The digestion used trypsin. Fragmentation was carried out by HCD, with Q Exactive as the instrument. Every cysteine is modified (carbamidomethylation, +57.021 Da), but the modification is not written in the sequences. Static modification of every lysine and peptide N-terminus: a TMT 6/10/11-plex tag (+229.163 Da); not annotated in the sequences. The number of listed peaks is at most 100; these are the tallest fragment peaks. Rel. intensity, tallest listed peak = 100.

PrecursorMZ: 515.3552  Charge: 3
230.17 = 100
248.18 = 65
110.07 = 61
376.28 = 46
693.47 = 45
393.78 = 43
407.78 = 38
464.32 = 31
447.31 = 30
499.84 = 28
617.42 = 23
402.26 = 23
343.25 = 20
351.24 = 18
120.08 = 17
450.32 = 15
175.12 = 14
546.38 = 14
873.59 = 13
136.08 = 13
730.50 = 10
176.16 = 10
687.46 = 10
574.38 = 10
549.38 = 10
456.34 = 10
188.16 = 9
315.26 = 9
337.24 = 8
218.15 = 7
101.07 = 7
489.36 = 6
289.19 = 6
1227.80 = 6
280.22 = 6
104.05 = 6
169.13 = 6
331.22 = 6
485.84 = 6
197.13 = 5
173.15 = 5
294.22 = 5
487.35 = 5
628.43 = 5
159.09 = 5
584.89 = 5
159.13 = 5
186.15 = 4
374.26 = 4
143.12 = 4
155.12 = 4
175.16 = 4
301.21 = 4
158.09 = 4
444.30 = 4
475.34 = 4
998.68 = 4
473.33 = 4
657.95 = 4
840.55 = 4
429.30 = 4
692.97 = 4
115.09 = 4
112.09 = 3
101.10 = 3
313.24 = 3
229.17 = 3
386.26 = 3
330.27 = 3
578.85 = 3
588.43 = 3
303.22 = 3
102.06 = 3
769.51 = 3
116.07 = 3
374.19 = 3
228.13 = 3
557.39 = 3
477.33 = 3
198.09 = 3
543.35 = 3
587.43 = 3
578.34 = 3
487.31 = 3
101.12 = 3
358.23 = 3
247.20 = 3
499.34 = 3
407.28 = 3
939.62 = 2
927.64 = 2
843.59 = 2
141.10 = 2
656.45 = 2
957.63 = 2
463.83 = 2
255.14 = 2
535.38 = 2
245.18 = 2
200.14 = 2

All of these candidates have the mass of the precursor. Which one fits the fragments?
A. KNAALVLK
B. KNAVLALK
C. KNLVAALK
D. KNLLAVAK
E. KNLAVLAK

D, KNLLAVAK. Count of matched b and y ions: 10 for A, 10 for B, 11 for C, 17 for D and 11 for E.

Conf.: 99%
Annotated peaks:
y1: 376.28
y2: 447.31
y3: 546.38
y4: 617.42
y5: 730.50
y6: 843.59
y7: 957.63
b1: 587.43
b1^2+: 294.22
b2^2+: 351.24
b3^2+: 407.78
b4: 927.64
b4^2+: 464.32
b5: 998.68
b5^2+: 499.84
b6^2+: 549.38
b7^2+: 584.89
y2-H2O: 429.30
cleaved tag: 230.17